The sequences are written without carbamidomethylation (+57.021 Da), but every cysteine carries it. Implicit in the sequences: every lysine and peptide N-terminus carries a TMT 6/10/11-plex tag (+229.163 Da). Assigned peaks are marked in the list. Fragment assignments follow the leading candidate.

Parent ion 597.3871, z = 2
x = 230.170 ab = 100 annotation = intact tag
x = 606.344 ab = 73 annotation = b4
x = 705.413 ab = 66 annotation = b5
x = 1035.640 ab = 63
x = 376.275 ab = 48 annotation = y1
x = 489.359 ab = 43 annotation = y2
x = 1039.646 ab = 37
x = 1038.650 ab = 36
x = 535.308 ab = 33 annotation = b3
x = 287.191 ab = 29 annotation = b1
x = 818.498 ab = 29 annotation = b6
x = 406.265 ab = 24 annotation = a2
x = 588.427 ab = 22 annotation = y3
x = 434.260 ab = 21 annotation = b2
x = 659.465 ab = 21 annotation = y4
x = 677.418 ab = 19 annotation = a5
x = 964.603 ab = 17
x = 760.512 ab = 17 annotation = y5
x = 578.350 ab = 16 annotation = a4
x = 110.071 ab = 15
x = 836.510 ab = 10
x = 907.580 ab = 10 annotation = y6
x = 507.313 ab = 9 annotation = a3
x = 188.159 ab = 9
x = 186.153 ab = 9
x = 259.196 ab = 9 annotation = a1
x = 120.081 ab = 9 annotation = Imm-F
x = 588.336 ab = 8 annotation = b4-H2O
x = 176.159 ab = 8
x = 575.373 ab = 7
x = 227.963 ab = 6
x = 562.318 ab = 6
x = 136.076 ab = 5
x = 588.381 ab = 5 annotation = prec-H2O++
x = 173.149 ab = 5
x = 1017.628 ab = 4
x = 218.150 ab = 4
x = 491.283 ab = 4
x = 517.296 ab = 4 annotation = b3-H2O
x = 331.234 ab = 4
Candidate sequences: {"GFTAVLK": 0.99}
Formula: C51[13C]8H98N10[15N]2O13 | Calculated monoisotopic mass: 1192.7585 Da | Error: +0.9 ppm | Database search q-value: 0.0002 | Stretches of unproven order: none

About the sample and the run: Derived from Drosophila melanogaster. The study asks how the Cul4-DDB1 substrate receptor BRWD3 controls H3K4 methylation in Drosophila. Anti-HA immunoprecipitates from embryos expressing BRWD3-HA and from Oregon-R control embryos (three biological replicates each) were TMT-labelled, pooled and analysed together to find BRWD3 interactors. Sample details: material: embryos; time: 18-24 h after egg laying; extract: anti-HA immunoprecipitation; mixed conditions: BRWD3-HA IP and Oregon-R control IP, 3 replicates each. The sample was digested using trypsin. Measured on Orbitrap Fusion (HCD).